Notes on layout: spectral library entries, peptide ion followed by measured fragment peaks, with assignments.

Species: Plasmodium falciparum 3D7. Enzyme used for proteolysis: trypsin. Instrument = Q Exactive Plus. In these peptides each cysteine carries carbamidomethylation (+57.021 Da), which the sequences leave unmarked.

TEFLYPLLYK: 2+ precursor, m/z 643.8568
231.098;100% "b2"
203.103;92% "a2"
633.398;75% "y5"
796.462;63% "y6"
120.081;61% "imm(F)"
1056.617;50% "y8"
378.167;30% "b3"
909.549;30% "y7"
233.165;23% "internal-FL-CO"
136.076;21% "imm(Y)"
324.229;20% "internal-PLL"
140.071;20%
211.145;18% "internal-PL"
310.177;17% "y2"
487.294;17% "internal-LYPL"
168.066;16%
261.159;16% "internal-FL"
423.260;14% "y3"
147.113;11% "y1"
185.093;11%
459.298;11%
129.103;10% "y1-H2O"
185.129;10%
374.207;9% "internal-LYP"
748.407;8%
298.213;8%
183.150;8% "internal-PL-CO"
747.449;7%
522.236;7%
635.320;7%
130.087;6% "y1-NH3"
102.055;6% "imm(E)"
199.181;6% "internal-LL-CO"
101.072;6%
989.546;5%
157.133;5%
201.124;5%
173.129;5%
715.874;5%
227.177;5% "internal-LL"
Confidence: 0.99

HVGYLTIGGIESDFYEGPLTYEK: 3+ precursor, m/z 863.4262
807.427;100% "y7"
120.081;71% "imm(F)"
898.481;66% "b9"
936.470;54% "y8"
136.076;54% "imm(Y)"
1099.534;49% "y9"
1011.565;33% "b10"
540.268;32% "y4"
750.406;31% "y6"
439.220;31% "y3"
784.438;28% "b7"
1342.667;26% "b13"
653.344;24%
671.353;23% "b6"
570.305;20% "b5"
766.427;18% "b7-H2O"
1246.606;18% "y10"
147.113;16% "y1"
1140.609;15% "b11"
1489.736;15% "b14"
293.113;15% "internal-YE"
841.460;14% "b8"
1448.663;14% "y12"
283.145;13%
276.156;13% "y2"
237.137;13% "b2"
918.460;12% "y8-H2O"
258.145;12% "y2-H2O"
110.072;12% "imm(H)"
265.119;11% "internal-TY"
209.140;11% "a2"
672.344;10%
350.136;10% "internal-SDF"
457.221;10% "b4"
143.118;10%
129.103;9% "y1-H2O"
449.743;9% "b9++"
228.135;9% "internal-IGG"
102.055;8% "imm(E)"
421.234;8% "b8++"
Confidence: 0.99

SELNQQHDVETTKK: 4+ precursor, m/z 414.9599
189.087;100% "a2"
129.103;76% "y1-H2O"
516.326;56%
217.082;50% "b2"
500.245;44%
126.055;39%
628.306;38%
154.050;37%
171.077;33%
664.334;28% "y11++"
147.113;27% "y1"
517.265;24%
110.072;24% "imm(H)"
197.129;24%
598.802;22% "y10-NH3++"
477.304;22% "y4"
102.056;21% "imm(E)"
655.822;19% "y11-NH3++"
130.087;18% "y1-NH3"
499.302;15%
606.346;15% "y5"
615.397;14%
183.113;13%
479.255;13% "y8++"
534.774;13% "y9-NH3++"
230.150;12% "y4-H2O++"
957.499;12% "y8"
385.219;12%
647.312;12%
275.209;12% "y2"
363.718;12%
101.072;11% "imm(Q)"
388.232;11%
332.675;11%
402.285;10%
215.140;10%
646.815;10%
144.066;10%
820.444;10% "y7"
376.255;10% "y3"
Confidence: 0.99

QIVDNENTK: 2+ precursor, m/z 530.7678
129.103;100% "y1-H2O"
110.072;83%
819.385;83% "y7"
720.317;74% "y6"
521.764;68% "prec-H2O++"
147.113;55% "y1"
214.156;49% "a2"
144.077;48%
197.129;48%
196.145;43%
230.078;42% "internal-DN"
130.087;40% "y1-NH3"
605.289;37% "y5"
136.076;30%
159.092;29%
129.066;26%
224.139;24% "b2-H2O"
202.082;23% "internal-DN-CO"
185.056;22%
244.166;21%
621.809;20%
922.405;17%
333.192;17%
248.161;15% "y2"
101.072;15% "a1"
242.151;14% "b2"
298.098;14%
258.145;14%
102.055;13% "imm(E)"
727.282;13%
795.358;13% "b7-H2O"
175.119;13%
155.093;13%
132.012;13%
362.204;13% "y3"
212.067;12%
213.051;12%
438.235;12% "b4-H2O"
860.359;11%
276.156;11%
Confidence: 0.99